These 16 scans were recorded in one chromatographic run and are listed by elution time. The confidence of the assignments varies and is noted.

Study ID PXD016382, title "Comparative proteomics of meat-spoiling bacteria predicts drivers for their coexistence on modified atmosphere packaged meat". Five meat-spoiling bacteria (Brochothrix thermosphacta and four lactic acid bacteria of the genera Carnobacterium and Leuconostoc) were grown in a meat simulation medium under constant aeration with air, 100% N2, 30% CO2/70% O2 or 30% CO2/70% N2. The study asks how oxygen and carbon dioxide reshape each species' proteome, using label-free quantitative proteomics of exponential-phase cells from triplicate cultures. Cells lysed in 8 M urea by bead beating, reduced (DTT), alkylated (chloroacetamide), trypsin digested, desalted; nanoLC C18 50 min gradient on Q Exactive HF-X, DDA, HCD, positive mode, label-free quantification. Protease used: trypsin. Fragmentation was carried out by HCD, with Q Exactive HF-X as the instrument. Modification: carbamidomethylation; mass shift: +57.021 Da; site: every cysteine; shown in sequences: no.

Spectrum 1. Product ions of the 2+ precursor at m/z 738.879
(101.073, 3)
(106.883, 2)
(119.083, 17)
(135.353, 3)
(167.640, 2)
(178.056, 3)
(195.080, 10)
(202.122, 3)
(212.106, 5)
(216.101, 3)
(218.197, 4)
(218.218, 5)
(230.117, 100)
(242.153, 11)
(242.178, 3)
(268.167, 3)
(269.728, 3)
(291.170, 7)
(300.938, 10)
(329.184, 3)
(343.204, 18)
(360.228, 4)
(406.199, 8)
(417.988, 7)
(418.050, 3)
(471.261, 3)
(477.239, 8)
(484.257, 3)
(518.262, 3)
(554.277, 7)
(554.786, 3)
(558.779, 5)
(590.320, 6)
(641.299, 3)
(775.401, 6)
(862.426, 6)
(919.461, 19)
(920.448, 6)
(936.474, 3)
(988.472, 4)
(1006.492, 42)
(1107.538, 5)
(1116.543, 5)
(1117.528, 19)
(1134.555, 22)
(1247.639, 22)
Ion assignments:
  291.170 y3
  406.199 y4
  477.239 y5
  590.320 y6
  775.401 y8
  862.426 y9
  919.461 y10
  1006.492 y11
  1134.555 y12
  1247.639 y13
  230.117 b2
  343.204 b3
  471.261 b4
  988.472 y11-H2O
  1116.543 y12-H2O
  1117.528 y12-NH3
  558.779 y12-H2O^2
  212.106 b2-H2O
  202.122 a2
  216.101 int QS
  242.153 int QI
  329.184 int IQS
  101.073 immonium Q
Assignment: TQIQSGSGQLADGSK (99%)
Intensity explained: 74%
Bond coverage: 10 of 14

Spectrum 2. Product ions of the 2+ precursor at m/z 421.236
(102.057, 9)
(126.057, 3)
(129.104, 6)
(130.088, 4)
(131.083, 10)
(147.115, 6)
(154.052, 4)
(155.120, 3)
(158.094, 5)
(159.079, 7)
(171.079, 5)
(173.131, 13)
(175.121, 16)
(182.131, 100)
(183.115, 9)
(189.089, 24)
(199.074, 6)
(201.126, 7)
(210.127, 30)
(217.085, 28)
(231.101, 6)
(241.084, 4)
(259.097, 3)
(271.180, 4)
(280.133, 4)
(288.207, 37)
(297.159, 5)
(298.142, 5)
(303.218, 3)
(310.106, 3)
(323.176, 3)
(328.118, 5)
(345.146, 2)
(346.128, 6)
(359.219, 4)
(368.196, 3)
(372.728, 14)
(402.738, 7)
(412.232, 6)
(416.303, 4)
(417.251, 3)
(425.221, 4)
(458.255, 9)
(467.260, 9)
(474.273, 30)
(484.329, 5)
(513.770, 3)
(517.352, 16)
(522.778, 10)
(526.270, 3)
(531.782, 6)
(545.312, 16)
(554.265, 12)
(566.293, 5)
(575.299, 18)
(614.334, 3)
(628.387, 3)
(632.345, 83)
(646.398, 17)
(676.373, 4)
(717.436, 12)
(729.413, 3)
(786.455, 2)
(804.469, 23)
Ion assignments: none made
Assignment: no confident match

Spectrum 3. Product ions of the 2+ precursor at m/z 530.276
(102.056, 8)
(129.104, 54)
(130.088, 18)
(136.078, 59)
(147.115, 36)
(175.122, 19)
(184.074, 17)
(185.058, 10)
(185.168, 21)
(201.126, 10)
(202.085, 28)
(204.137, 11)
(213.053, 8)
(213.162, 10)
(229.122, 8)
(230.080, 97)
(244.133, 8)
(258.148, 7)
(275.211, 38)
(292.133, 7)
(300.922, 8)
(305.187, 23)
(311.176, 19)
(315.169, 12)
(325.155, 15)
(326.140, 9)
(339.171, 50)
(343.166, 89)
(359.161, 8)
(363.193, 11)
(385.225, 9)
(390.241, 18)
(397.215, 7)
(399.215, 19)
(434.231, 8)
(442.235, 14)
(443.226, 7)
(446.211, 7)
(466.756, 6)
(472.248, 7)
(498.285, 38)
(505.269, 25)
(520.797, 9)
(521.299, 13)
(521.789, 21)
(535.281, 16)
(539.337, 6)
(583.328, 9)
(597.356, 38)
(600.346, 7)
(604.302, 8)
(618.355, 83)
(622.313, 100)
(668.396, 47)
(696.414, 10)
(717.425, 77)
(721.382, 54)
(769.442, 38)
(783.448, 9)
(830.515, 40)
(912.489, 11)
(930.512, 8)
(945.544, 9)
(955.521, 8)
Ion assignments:
  147.115 y1
  204.137 y2
  305.187 y3
  434.231 y4
  535.281 y5
  622.313 y6
  721.382 y7
  339.171 b4
  129.104 y1-H2O
  130.088 y1-NH3
  604.302 y6-H2O
  311.176 a4
  102.056 immonium E
Assignment: N(-nh3)GALVSTETGK (70%)

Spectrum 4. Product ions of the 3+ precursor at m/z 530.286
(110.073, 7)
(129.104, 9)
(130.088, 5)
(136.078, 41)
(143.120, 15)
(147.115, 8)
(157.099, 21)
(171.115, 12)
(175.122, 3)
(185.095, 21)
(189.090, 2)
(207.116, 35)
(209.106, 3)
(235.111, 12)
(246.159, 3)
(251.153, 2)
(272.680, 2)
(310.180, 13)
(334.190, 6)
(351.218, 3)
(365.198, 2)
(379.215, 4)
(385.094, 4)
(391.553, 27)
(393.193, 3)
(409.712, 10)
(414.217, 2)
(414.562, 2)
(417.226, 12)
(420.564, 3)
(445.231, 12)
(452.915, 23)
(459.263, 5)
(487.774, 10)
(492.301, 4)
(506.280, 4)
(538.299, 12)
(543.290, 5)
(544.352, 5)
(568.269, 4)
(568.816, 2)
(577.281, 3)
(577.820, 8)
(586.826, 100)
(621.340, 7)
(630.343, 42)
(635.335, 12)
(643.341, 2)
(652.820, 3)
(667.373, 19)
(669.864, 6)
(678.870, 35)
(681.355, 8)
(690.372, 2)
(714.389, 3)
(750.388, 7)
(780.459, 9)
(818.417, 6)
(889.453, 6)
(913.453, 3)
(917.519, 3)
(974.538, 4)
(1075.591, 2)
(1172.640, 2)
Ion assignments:
  147.115 y1
  544.352 y5
  272.680 y5^2
  652.820 y11^2
  171.115 b2
  129.104 y1-H2O
  130.088 y1-NH3
  143.120 a2
Assignment: VAICEQVEDPKTAK as its M+1 isotope (40%)

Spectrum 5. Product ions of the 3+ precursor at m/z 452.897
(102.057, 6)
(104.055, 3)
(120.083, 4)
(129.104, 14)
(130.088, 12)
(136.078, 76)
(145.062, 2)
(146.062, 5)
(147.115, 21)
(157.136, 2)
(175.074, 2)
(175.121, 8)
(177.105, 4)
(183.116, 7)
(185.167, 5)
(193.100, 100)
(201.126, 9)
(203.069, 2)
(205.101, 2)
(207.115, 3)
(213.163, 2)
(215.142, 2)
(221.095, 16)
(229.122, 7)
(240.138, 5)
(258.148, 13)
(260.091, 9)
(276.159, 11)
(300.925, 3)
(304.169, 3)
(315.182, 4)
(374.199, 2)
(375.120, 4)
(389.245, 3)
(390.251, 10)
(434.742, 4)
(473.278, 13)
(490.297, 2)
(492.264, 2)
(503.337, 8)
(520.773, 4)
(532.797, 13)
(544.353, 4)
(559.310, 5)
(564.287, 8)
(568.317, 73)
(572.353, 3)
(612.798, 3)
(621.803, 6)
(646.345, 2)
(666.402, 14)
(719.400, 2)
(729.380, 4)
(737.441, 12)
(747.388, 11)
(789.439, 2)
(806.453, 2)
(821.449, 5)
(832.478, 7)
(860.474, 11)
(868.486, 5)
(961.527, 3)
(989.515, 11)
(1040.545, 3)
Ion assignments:
  175.121 y1
  390.251 y3
  503.337 y4
  666.402 y5
  737.441 y6
  868.486 y7
  434.742 y7^2
  492.264 y8^2
  520.773 y9^2
  564.287 y10^2
  621.803 y11^2
  229.122 b2
  612.798 y11-H2O^2
  201.126 a2
  260.091 int DSG
  375.120 int DSGD
  104.055 immonium M
  136.078 immonium Y
Assignment: LDSGDMAYISKR as its M+1 isotope (99%)
Intensity explained: 30%
Bond coverage: 10 of 11

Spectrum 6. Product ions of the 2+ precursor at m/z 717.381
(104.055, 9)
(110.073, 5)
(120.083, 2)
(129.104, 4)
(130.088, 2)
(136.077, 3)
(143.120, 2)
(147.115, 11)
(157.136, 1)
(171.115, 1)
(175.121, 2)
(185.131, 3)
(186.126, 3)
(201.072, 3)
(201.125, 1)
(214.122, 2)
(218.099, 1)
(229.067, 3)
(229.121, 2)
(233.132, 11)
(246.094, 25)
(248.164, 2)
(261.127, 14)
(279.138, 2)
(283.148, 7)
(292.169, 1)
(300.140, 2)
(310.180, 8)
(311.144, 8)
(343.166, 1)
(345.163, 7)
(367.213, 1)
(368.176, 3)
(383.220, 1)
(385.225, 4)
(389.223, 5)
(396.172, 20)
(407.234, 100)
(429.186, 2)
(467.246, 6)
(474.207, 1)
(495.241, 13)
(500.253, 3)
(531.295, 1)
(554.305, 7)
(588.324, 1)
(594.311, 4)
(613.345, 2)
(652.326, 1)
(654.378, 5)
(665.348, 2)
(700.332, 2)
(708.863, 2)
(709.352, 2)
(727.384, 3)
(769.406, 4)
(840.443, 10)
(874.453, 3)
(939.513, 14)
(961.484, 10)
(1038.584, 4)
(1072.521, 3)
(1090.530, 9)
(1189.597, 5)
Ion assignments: none made
Assignment: unassigned

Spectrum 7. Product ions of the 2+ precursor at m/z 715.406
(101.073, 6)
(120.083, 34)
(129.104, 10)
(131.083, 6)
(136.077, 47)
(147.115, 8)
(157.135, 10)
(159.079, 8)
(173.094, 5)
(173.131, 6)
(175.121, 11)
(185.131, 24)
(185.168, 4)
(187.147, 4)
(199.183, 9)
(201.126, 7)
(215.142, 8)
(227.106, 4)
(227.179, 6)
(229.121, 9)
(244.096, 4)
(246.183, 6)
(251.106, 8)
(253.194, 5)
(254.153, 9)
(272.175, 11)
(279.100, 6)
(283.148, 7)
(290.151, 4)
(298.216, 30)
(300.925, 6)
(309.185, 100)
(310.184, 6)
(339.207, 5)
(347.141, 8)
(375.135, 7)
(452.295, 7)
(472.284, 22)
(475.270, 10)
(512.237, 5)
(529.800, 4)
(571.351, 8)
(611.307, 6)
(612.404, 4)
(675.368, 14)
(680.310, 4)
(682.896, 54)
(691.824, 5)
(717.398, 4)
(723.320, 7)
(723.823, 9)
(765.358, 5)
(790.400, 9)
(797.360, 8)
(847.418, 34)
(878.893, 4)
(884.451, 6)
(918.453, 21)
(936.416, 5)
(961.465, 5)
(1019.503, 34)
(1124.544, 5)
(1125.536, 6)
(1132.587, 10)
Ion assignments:
  175.121 y1
  272.175 y2
  675.368 y6
  790.400 y7
  847.418 y8
  918.453 y9
  1019.503 y10
  1132.587 y11
  185.131 b2
  298.216 b3
  157.135 a2
  244.096 int AGN(deam)
  101.073 immonium Q
  120.083 immonium F
Assignment: AIIITAGN(deam)GAFQPR (99%)
Intensity explained: 33%
Bond coverage: 9 of 13

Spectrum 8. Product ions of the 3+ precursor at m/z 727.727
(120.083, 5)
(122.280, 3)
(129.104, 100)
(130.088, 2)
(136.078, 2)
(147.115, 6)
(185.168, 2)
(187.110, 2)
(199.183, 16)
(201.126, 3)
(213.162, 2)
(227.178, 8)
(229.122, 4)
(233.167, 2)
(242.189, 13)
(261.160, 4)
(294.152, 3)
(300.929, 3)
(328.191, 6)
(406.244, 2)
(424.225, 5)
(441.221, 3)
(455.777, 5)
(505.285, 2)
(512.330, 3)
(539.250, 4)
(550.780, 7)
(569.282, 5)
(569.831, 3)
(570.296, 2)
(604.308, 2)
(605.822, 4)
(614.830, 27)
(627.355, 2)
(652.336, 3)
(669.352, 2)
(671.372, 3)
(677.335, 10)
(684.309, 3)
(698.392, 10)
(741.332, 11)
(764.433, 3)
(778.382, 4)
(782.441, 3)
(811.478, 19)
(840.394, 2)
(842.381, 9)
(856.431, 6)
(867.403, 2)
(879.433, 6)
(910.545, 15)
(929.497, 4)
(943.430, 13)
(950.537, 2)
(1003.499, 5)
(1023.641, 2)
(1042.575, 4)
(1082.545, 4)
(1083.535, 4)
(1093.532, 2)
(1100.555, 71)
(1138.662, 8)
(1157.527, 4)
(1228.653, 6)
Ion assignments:
  147.115 y1
  294.152 y2
  441.221 y3
  569.282 y5
  684.309 y6
  741.332 y7
  842.381 y8
  943.430 y9
  1157.527 y11
  242.189 b2
  512.330 b6
  627.355 b7
  698.392 b8
  811.478 b9
  406.244 b9^2
  910.545 b10
  455.777 b10^2
  1023.641 b11
  1138.662 b12
  569.831 b12^2
  129.104 y1-H2O
  130.088 y1-NH3
  505.285 y5-CH4SO
  677.335 y7-CH4SO
  778.382 y8-CH4SO
  879.433 y9-CH4SO
  1093.532 y11-CH4SO
  328.191 int VLD
  120.083 immonium F
Assignment: KIAAGADAIVLDVTTGDGAFM(ox)K as its M+1 isotope (99%)
Intensity explained: 55%
Bond coverage: 16 of 21

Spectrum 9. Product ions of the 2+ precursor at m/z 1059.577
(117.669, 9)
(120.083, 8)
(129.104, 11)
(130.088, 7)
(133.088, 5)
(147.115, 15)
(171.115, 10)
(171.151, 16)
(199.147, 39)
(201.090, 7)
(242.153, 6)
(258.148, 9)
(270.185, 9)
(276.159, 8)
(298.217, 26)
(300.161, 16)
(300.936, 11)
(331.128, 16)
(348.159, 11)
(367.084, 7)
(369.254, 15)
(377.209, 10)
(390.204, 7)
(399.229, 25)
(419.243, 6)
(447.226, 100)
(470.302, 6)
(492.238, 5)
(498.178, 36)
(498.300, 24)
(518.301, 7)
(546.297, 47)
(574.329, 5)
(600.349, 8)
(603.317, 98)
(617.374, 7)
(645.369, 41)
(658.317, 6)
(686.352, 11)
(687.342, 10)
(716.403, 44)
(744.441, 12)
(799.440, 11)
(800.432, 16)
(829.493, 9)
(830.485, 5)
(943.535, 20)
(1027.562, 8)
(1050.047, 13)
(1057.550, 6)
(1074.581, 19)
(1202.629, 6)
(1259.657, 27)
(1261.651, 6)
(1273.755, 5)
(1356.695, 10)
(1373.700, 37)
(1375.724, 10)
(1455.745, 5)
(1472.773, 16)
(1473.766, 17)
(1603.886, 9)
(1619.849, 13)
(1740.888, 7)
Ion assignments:
  147.115 y1
  276.159 y2
  390.204 y3
  447.226 y4
  546.297 y5
  603.317 y6
  716.403 y7
  829.493 y8
  943.535 y9
  1074.581 y10
  1202.629 y11
  1259.657 y12
  1373.700 y13
  1472.773 y14
  1619.849 y15
  199.147 b2
  298.217 b3
  369.254 b4
  498.300 b5
  645.369 b6
  744.441 b7
  129.104 y1-H2O
  130.088 y1-NH3
  258.148 y2-H2O
  1057.550 y10-NH3
  1455.745 y14-NH3
  171.151 a2
  470.302 a5
  617.374 a6
  171.115 int VA
  201.090 int AE
  270.185 int VVA
  300.161 int VAE
  348.159 int AEF
  399.229 int VVAE
  120.083 immonium F
  1473.766 y14 iso1
Assignment: VVVAEFVNGQMNIIGVGNEK as its M+1 isotope (99%)
Intensity explained: 76%
Bond coverage: 18 of 19

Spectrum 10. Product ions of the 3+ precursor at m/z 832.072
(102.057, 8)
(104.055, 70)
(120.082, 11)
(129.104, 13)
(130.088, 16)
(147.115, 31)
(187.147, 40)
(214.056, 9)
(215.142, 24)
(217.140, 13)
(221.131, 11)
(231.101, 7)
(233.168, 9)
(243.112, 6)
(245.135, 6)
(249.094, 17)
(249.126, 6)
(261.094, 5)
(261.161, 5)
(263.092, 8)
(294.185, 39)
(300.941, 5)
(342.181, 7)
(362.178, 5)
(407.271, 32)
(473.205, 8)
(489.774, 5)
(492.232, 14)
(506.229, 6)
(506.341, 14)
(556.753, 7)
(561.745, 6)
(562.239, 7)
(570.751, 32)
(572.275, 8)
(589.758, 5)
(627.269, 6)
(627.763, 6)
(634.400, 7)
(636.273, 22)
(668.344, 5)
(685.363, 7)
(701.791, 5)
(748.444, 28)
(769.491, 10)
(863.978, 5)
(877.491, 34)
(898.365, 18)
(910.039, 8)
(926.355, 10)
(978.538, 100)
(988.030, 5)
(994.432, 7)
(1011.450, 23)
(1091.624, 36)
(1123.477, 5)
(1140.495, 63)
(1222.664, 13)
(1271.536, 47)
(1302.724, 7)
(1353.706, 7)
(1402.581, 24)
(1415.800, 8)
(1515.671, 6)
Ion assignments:
  147.115 y1
  294.185 y2
  407.271 y3
  506.341 y4
  634.400 y5
  748.444 y6
  877.491 y7
  978.538 y8
  489.774 y8^2
  1091.624 y9
  1222.664 y10
  1353.706 y11
  215.142 b2
  898.365 b8
  1011.450 b9
  506.229 b9^2
  1140.495 b10
  570.751 b10^2
  1271.536 b11
  636.273 b11^2
  1402.581 b12
  701.791 b12^2
  1515.671 b13
  994.432 b17^2
  129.104 y1-H2O
  130.088 y1-NH3
  1123.477 b10-NH3
  561.745 b10-H2O^2
  562.239 b10-NH3^2
  627.269 b11-H2O^2
  627.763 b11-NH3^2
  187.147 a2
  217.140 int MI-CO
  231.101 int TE
  233.168 int LF-CO
  243.112 int NQ
  245.135 int MI
  261.094 int EM
  261.161 int LF
  263.092 int MM
  342.181 int NQV
  473.205 int TENQ
  102.057 immonium E
  104.055 immonium M
  120.082 immonium F
Assignment: TLDDSHDNIEMMITENQVLFK as its M+1 isotope (99%)
Intensity explained: 85%
Bond coverage: 14 of 20

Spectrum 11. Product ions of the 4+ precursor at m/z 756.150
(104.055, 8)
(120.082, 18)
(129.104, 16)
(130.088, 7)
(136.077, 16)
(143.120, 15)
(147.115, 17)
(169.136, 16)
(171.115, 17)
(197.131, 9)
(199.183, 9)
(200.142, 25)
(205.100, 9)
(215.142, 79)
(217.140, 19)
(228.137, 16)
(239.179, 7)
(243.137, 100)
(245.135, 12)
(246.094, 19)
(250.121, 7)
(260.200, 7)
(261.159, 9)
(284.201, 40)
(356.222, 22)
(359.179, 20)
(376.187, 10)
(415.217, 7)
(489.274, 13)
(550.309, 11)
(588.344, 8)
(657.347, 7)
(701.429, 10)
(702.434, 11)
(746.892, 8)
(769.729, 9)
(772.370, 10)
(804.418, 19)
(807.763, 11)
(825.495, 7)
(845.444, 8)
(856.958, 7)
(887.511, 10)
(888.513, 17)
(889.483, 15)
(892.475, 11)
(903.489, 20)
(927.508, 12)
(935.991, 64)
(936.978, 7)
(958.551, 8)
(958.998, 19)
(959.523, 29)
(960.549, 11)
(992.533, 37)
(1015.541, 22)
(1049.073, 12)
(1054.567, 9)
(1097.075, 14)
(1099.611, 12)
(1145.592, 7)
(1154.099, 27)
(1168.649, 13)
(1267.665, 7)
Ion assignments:
  147.115 y1
  260.200 y2
  825.495 y7
  1054.567 y9
  958.998 y16^2
  1015.541 y17^2
  1097.075 y18^2
  1154.099 y19^2
  769.729 y19^3
  1267.665 y21^2
  845.444 y21^3
  243.137 b2
  356.222 b3
  129.104 y1-H2O
  130.088 y1-NH3
  892.475 y15-H2O^2
  1145.592 y19-NH3^2
  215.142 a2
  359.179 int LMN
  104.055 immonium M
  136.077 immonium Y
Assignment: LELMNINYIDDYKELVNDHSIEVLK as its M+1 isotope (85%)
Intensity explained: 40%
Bond coverage: 11 of 24

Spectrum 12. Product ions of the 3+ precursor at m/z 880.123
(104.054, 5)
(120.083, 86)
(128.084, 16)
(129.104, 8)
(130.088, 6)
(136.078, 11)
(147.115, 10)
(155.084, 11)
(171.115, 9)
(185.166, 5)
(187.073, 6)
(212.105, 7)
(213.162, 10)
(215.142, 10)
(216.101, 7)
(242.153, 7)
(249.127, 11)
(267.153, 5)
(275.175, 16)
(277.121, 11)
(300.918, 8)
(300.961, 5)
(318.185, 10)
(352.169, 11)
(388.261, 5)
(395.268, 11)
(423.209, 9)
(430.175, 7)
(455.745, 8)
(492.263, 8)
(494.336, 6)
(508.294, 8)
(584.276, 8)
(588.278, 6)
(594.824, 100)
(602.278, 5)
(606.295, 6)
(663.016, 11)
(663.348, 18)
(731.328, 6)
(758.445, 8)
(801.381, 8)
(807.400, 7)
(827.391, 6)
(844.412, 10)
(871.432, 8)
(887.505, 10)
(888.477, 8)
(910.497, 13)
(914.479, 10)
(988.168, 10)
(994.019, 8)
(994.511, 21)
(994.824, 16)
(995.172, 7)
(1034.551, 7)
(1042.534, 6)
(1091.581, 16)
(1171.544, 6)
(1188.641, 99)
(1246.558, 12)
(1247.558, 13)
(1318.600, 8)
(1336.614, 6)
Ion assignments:
  147.115 y1
  275.175 y3
  388.261 y4
  758.445 y7
  887.505 y8
  1034.551 y9
  1091.581 y10
  1188.641 y11
  594.824 y11^2
  187.073 b2
  602.278 b6
  731.328 b7
  844.412 b8
  1336.614 b13
  129.104 y1-H2O
  130.088 y1-NH3
  888.477 y17-H2O^2
  584.276 b6-H2O
  827.391 b8-NH3
  1171.544 b12-H2O
  1318.600 b13-H2O
  155.084 int PG
  171.115 int LG
  216.101 int NT
  242.153 int QL
  249.127 int FE-CO
  277.121 int FE
  120.083 immonium F
Assignment: GENTSLELGSNSFIPGFEEQLIGAK as its M+1 isotope (99%)
Intensity explained: 59%
Bond coverage: 13 of 24

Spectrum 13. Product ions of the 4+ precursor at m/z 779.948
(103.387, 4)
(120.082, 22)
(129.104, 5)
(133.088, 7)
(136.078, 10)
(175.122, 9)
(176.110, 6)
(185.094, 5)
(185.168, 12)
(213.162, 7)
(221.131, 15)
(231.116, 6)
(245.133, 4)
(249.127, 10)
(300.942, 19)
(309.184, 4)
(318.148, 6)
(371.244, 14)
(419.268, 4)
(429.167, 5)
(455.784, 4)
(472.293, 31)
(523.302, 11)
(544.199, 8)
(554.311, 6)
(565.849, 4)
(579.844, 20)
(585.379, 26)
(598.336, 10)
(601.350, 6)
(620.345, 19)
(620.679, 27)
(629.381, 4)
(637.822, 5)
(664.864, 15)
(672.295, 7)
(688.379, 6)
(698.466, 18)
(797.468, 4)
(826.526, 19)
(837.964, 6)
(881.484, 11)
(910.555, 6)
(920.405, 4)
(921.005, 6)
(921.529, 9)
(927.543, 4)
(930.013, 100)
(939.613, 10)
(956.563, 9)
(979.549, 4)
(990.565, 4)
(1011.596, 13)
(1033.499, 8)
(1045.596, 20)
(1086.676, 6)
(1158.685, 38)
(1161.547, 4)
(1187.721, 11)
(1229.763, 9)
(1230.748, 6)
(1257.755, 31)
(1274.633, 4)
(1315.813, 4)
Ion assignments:
  175.122 y1
  371.244 y3
  472.293 y4
  585.379 y5
  698.466 y6
  826.526 y7
  939.613 y8
  1086.676 y9
  1187.721 y10
  1315.813 y11
  837.964 y14^2
  881.484 y15^2
  930.013 y16^2
  620.345 y16^3
  979.549 y17^2
  927.543 y24^3
  956.563 y25^3
  249.127 b2
  688.379 b6
  1045.596 b9
  523.302 b9^2
  1158.685 b10
  579.844 b10^2
  1257.755 b11
  629.381 b11^2
  921.005 y16-H2O^2
  231.116 b2-H2O
  318.148 b3-H2O
  221.131 a2
  1229.763 a11
  185.094 int SP
  185.168 int LV-CO
  213.162 int LV
  245.133 int PF
  429.167 int PSED
  544.199 int PSEDD
  672.295 int PSEDDK
  120.082 immonium F
  620.679 y16^3 iso1
Assignment: FTSPVRPFILVPSEDDKTFIQLITPVR as its M+1 isotope (99%)
Intensity explained: 77%
Bond coverage: 18 of 26

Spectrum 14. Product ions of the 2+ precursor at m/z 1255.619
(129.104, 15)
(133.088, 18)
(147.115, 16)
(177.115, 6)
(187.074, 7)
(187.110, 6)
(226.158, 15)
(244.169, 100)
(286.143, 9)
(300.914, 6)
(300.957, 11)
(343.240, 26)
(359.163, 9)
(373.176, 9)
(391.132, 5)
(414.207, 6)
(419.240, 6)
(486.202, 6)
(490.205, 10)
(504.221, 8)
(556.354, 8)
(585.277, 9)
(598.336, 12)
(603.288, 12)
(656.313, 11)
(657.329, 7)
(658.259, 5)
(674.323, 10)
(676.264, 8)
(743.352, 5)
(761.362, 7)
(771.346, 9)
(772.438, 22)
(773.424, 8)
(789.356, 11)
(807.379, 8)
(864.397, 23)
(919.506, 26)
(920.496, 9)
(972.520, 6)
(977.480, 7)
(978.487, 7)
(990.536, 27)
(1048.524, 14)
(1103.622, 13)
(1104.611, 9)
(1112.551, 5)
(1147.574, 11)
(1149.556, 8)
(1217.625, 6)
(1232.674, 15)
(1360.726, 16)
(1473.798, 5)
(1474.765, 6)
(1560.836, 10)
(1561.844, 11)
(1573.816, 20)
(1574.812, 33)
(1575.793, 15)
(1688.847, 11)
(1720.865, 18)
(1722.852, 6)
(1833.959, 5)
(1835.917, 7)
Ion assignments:
  147.115 y1
  244.169 y2
  343.240 y3
  556.354 y5
  772.438 y7
  919.506 y8
  990.536 y9
  1103.622 y10
  1232.674 y11
  1360.726 y12
  1473.798 y13
  1560.836 y14
  1720.865 y15
  1833.959 y16
  1112.551 y20^2
  187.074 b2
  286.143 b3
  373.176 b4
  676.264 b7
  789.356 b8
  129.104 y1-H2O
  226.158 y2-H2O
  972.520 y9-H2O
  658.259 b7-H2O
  771.346 b8-H2O
  761.362 a8
  187.110 int VS
  359.163 int VSN(deam)G
  391.132 int SN(deam)GM
  1561.844 y14 iso1
Assignment: GEVSN(deam)GMICSLQELAFSENVVPK as its M+1 isotope (90%)
Intensity explained: 56%
Bond coverage: 17 of 22

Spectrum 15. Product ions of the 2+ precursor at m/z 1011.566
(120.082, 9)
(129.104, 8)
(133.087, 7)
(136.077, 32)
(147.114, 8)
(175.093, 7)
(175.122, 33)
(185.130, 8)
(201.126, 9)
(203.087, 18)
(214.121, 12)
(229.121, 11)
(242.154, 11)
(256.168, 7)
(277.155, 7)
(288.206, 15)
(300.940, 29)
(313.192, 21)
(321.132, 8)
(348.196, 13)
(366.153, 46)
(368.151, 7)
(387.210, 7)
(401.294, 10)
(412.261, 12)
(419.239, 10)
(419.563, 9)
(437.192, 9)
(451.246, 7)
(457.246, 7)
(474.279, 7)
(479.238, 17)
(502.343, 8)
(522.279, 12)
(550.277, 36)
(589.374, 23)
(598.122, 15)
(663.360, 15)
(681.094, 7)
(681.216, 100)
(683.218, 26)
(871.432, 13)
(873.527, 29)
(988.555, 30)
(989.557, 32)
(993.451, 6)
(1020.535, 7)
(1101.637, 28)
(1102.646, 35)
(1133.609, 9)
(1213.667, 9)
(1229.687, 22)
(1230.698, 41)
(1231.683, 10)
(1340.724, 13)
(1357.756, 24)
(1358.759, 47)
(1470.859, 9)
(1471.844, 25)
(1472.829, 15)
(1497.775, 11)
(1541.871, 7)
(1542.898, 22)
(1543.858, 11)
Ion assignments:
  175.122 y1
  288.206 y2
  401.294 y3
  502.343 y4
  589.374 y5
  873.527 y8
  988.555 y9
  1101.637 y10
  1229.687 y11
  1357.756 y12
  1470.859 y13
  1541.871 y14
  203.087 b2
  366.153 b3
  479.238 b4
  550.277 b5
  663.360 b6
  1340.724 y12-NH3
  175.093 a2
  451.246 a4
  522.279 a5
  313.192 int ALQ
  348.196 int YLA
  136.077 immonium Y
  989.557 y9 iso1
  1102.646 y10 iso1
  1230.698 y11 iso1
  1358.759 y12 iso1
Assignment: AMYLALQQLDGNLSTLIR as its M+2 isotope (99%)
Intensity explained: 56%
Bond coverage: 14 of 17

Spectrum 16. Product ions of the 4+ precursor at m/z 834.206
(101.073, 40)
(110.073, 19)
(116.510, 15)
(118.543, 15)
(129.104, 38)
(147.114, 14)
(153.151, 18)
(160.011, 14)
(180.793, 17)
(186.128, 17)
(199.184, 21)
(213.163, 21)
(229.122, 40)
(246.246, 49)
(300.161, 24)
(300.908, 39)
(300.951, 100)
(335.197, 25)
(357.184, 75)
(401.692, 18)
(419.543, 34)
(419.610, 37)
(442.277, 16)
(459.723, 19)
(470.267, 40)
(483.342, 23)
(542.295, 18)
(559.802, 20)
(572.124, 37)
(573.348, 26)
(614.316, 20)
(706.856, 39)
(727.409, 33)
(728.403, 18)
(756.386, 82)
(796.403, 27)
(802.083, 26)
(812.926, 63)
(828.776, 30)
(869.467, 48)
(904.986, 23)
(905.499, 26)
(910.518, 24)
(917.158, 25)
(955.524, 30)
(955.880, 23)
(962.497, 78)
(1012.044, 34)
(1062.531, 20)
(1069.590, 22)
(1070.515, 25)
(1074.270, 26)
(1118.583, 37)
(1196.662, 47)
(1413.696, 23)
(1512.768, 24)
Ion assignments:
  147.114 y1
  905.499 y7
  706.856 y11^2
  756.386 y12^2
  812.926 y13^2
  542.295 y13^3
  869.467 y14^2
  904.986 y15^2
  962.497 y16^2
  1012.044 y17^2
  917.158 y24^3
  229.122 b2
  357.184 b3
  470.267 b4
  1196.662 b11
  129.104 y1-H2O
  300.161 int DAL
  101.073 immonium Q
Assignment: LDQILAGKLDEIVDALIVYDQTEKLEQMK as its M+2 isotope (90%)
Intensity explained: 43%
Bond coverage: 14 of 28